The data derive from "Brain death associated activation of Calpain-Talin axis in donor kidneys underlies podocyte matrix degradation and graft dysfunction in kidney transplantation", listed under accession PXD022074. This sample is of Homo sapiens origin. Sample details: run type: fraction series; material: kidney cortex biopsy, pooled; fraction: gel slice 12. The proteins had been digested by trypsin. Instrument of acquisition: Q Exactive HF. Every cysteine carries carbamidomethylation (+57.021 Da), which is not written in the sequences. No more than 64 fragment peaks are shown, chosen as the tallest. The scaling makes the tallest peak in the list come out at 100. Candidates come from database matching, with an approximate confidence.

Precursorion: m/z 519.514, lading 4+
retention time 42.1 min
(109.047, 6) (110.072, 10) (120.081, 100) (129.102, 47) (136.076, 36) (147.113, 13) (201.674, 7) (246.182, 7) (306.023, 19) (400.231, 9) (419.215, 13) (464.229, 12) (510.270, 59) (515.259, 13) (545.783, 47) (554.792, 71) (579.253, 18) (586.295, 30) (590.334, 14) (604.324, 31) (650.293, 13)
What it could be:
* VVDTRHEVTAVFAADAM[Oxidation]AR: 0.90
Mods: oxidation on M17
Formula: C88H143N27O29S
Theoretical neutral mass: 2074.0266 Da
Cleavages seen: 6 of 18
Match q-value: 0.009
Protein match: 2-hydroxyacyl-CoA lyase 2 (ILVBL, A1L0T0)
Organism: Homo sapiens
Order not fixed by the main ion series: V1-E7, V8-A10, F12-A13, A16-R19
Marked peaks: 110.072 = imm H | 120.081 = imm F | 400.231 = y4-CH4SO | 419.215 = b7++ | 464.229 = y4 | 510.270 = b9-H2O++ | 515.259 = precursor-NH3++++ | 545.783 = b10-H2O++ | 554.792 = b10++ | 579.253 = y5 | 586.295 = y6-CH4SO | 604.324 = b11++ | 650.293 = y6